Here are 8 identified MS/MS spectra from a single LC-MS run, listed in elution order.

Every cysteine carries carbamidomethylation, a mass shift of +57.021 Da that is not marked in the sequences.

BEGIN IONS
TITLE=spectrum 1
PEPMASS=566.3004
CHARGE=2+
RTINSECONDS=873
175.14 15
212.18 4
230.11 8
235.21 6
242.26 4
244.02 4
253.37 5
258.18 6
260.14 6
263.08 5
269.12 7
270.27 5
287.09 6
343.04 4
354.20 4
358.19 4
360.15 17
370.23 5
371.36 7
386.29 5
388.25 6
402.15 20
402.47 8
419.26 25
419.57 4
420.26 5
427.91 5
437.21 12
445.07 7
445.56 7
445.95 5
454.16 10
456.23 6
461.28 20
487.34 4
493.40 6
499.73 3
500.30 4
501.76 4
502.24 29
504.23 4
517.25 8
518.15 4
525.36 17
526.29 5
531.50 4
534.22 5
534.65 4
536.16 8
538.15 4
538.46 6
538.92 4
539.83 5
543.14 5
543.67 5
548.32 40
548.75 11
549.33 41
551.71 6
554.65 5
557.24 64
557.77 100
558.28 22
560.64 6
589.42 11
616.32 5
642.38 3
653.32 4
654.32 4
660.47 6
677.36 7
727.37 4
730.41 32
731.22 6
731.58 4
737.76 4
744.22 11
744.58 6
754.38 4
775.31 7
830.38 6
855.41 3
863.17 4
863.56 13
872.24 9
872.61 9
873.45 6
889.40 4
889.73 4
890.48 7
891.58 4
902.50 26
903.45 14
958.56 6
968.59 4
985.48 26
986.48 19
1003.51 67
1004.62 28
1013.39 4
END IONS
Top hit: KTGDNVEQIK
Conf.: 99%
Modifications: none
Molecular formula: C47H82N14O18
Peak identities:
ion	m/z
b2-18	212.18
b2	230.11
y2	260.14
b3-18	269.12
b3	287.09
y3-18	370.23
y3	388.25
b4	402.15
y4-17	500.30
y9(2+)	502.24
y4	517.25
precursor-18(2+)	557.77
y5	616.32
b7-17	727.37
y6	730.41
y6 M+1	731.22
b7	744.22
b8-17	855.41
y8	902.50
y8 M+1	903.45
b9	985.48
y9	1003.51
y9 M+1	1004.62

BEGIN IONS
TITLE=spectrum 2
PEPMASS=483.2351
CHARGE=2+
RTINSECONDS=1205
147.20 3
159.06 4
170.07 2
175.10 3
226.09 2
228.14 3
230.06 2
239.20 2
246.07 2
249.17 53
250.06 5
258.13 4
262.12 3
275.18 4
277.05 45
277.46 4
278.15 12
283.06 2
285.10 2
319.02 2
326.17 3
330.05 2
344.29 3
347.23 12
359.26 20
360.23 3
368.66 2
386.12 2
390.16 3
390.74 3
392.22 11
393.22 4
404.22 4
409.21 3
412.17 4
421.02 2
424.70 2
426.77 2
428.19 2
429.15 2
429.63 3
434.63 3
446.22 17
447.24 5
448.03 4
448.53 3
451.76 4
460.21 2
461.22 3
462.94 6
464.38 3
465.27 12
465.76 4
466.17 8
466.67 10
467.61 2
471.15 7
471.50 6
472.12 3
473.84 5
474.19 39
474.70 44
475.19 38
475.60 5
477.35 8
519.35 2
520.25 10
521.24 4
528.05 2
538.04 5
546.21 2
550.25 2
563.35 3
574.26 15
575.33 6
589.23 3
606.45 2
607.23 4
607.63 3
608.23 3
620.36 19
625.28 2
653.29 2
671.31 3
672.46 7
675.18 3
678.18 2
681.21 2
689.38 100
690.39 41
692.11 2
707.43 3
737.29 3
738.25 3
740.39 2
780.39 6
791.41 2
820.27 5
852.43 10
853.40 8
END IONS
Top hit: IYDQSPSR
Conf.: 99%
Modifications: none
Molecular formula: C41H64N12O15
Peak identities:
ion	m/z
y1	175.10
a2	249.17
y2	262.12
b2	277.05
y3	359.26
y3 M+1	360.23
b3	392.22
b3 M+1	393.22
y4	446.22
y4 M+1	447.24
precursor-18(2+)	474.19
b4	520.25
b4 M+1	521.24
y5	574.26
y5 M+1	575.33
b5	607.23
y6-18	671.31
y6	689.38
y6 M+1	690.39
b7	791.41
y7	852.43

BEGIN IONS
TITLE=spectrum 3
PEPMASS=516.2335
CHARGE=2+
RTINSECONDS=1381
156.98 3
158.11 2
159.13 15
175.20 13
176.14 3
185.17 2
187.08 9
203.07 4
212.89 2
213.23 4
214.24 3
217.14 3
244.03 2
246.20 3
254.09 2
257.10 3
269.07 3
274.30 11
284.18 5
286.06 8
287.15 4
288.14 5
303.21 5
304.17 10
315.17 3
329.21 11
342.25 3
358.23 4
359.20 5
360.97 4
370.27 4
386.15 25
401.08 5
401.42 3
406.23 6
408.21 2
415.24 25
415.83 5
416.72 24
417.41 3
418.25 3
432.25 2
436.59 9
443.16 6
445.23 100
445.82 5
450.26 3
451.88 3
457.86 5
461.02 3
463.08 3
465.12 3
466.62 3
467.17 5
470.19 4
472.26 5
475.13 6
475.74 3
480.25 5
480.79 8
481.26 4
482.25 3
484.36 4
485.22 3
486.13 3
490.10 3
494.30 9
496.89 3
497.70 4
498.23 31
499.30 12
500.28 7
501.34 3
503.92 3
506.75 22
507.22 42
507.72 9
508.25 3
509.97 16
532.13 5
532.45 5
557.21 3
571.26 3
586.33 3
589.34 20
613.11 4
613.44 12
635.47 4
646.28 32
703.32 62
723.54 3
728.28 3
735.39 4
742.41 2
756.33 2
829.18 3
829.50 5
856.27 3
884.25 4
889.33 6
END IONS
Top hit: AAWGGGGGGGER
Conf.: 99%
Modifications: none
Molecular formula: C42H62N16O15
Peak identities:
ion	m/z
imm(W)	159.13
y1	175.20
y2	304.17
b3	329.21
a4	358.23
b4	386.15
a5	415.24
y4	418.25
b5	443.16
y10(2+)	445.23
precursor-18(2+)	507.22
b7	557.21
y7-18	571.26
y7	589.34
y8	646.28
y9	703.32
b10	728.28
y10	889.33

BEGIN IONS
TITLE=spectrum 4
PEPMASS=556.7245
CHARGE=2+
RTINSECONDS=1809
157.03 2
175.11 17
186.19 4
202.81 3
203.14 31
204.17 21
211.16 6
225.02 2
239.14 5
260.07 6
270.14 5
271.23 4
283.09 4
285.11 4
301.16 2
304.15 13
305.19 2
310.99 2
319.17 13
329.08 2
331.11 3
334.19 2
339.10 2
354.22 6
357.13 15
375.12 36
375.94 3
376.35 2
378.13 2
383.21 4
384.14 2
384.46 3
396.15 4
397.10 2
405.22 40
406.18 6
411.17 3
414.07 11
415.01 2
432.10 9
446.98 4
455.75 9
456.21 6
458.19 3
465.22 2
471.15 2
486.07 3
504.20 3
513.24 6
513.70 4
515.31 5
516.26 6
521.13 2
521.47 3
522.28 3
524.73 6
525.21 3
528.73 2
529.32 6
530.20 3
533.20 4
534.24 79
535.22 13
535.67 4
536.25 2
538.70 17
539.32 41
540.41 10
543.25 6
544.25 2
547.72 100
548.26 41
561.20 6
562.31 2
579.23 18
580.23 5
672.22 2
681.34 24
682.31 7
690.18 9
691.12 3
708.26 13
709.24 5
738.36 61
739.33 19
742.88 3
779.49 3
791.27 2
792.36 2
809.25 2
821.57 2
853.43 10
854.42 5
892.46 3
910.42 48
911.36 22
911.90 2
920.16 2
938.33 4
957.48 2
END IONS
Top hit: SDGDGFETER
Conf.: 99%
Modifications: none
Molecular formula: C44H65N13O21
Peak identities:
ion	m/z
y1 or a2	175.11
b2	203.14
b3	260.07
y2	304.15
b4-18	357.13
b4	375.12
b4 M+1	375.94
y3	405.22
y3 M+1	406.18
b5-18	414.07
b5-18 M+1	415.01
b5	432.10
y8(2+)	455.75
y4-18	516.26
y4	534.24
y4 M+1	535.22
precursor-18(2+)	547.72
b6-18	561.20
b6-18 M+1	562.31
b6	579.23
b6 M+1	580.23
y5	681.34
y5 M+1	682.31
b7-18	690.18
b7-18 M+1	691.12
b7	708.26
b7 M+1	709.24
y6	738.36
y6 M+1	739.33
b8-18	791.27
b8	809.25
y7	853.43
y7 M+1	854.42
y8-18	892.46
y8	910.42
y8 M+1	911.36
b9	938.33

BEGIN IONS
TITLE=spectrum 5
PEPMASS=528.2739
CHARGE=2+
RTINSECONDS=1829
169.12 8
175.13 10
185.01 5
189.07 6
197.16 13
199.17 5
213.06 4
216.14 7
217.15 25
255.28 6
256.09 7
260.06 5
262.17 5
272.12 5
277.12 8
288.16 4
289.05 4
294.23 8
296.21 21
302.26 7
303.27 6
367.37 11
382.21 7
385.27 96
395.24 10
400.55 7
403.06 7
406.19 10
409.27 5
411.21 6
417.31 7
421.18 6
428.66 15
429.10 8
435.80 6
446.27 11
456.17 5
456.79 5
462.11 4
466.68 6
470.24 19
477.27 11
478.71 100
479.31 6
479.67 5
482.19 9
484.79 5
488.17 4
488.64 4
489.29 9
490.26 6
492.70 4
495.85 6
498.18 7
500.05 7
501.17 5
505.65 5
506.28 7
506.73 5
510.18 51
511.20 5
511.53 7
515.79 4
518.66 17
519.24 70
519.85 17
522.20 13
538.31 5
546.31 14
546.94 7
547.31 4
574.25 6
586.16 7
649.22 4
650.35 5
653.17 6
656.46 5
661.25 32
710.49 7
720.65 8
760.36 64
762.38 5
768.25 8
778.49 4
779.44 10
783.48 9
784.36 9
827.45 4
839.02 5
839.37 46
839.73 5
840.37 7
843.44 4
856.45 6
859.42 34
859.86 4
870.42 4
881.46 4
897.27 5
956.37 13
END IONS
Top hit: VPVVDEQNR
Conf.: 99%
Modifications: none
Molecular formula: C44H74N14O16
Peak identities:
ion	m/z
a2	169.12
y1	175.13
b2	197.16
y2-17	272.12
b3	296.21
b4	395.24
y3	417.31
y8(2+)	478.71
b5	510.18
b5 M+1	511.20
precursor-18(2+)	519.24
y4	546.31
y5	661.25
y6	760.36
y7	859.42
b8	881.46
y8	956.37

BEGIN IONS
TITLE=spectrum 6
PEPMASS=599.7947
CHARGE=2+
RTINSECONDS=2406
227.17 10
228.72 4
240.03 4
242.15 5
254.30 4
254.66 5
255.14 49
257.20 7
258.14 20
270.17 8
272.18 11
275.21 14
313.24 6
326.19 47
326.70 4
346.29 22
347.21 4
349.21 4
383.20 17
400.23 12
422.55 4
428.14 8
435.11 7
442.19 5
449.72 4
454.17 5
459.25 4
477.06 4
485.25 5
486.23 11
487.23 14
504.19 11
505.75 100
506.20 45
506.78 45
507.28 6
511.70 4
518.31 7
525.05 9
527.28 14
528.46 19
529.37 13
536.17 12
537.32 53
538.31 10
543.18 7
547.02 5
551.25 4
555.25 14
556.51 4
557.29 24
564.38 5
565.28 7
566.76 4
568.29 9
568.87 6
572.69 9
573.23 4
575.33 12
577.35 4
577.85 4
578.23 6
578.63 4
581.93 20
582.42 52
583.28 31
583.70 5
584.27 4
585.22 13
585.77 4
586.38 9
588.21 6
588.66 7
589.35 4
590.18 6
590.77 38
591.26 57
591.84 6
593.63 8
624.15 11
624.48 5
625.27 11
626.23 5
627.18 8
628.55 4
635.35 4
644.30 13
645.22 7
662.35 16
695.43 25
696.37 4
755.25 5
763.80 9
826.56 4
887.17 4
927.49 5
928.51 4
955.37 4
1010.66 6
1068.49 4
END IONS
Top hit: STPSMASPPAPR
Conf.: 99%
Modifications: none
Molecular formula: C50H83N15O17S
Peak identities:
ion	m/z
y2-18	254.30
y2-17	255.14
a3	258.14
y2	272.18
y3-17	326.19
b5-18	486.23
b5	504.19
y10(2+)	505.75
y5	537.32
y5 M+1	538.31
b6-18	557.29
b6	575.33
precursor-18(2+)	591.26
y6	624.15
b7-18	644.30
b7	662.35
y7	695.43
y7 M+1	696.37
y8	826.56
b10	927.49
y10	1010.66

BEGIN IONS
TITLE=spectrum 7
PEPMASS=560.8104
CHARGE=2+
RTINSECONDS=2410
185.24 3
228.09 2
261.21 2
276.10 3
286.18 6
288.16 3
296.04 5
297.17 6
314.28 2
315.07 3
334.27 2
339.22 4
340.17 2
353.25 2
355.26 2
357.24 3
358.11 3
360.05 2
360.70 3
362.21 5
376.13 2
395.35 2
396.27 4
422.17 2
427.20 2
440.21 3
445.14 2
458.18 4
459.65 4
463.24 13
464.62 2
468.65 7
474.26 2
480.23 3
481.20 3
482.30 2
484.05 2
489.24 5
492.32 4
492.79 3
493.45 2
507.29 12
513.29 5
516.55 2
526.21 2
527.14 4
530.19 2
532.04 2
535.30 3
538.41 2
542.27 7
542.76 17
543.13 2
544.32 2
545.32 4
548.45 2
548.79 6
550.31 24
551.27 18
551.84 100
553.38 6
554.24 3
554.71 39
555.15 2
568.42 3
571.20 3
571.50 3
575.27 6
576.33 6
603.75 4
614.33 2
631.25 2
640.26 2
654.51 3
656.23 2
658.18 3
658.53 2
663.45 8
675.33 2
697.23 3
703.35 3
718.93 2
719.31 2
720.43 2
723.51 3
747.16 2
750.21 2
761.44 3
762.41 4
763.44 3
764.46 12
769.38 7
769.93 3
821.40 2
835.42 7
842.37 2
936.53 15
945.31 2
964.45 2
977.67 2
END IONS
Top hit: ALTATLSTTNK
Conf.: 99%
Modifications: none
Molecular formula: C47H85N13O18
Peak identities:
ion	m/z
b2	185.24
b3	286.18
b4-18	339.22
b4	357.24
y3	362.21
b5-18	440.21
b5	458.18
y4	463.24
y5	550.31
precursor-18(2+)	551.84
b6-18	553.38
b6-18 M+1	554.24
b6	571.50
b7	658.53
y6	663.45
y7	764.46
y8	835.42
y9	936.53

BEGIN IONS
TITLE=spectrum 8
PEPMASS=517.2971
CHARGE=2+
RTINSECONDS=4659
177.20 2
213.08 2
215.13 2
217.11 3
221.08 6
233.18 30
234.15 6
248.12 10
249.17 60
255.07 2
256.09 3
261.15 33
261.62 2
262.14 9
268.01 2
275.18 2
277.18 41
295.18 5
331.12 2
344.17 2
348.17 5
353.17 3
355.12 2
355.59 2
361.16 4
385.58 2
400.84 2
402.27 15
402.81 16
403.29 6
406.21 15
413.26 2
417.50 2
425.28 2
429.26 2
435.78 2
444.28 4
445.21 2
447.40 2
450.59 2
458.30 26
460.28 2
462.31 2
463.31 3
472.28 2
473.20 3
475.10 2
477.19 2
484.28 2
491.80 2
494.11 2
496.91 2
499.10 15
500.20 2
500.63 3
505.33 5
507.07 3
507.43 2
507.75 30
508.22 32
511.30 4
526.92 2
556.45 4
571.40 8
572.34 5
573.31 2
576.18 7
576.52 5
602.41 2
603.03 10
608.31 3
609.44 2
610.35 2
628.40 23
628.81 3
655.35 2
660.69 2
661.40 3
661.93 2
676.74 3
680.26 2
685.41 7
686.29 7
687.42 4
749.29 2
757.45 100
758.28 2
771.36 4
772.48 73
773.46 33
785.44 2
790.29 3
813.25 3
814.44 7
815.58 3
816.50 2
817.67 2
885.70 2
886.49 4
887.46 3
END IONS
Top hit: YIEGLPTIK
Conf.: 99%
Modifications: none
Molecular formula: C49H80N10O14
Peak identities:
ion	m/z
a2	249.17
b2	277.18
y3	361.16
b3	406.21
y4	458.30
b4	463.31
precursor-18(2+)	508.22
y5	571.40
y6	628.40
y7	757.45
y7 M+1	758.28

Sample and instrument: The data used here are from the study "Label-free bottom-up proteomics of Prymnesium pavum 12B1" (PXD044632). This one is from Prymnesium parvum. The proteins had been digested by trypsin. Mass spectrometer Orbitrap Fusion, fragmentation CID. Fragment m/z values are accurate only to about 0.5.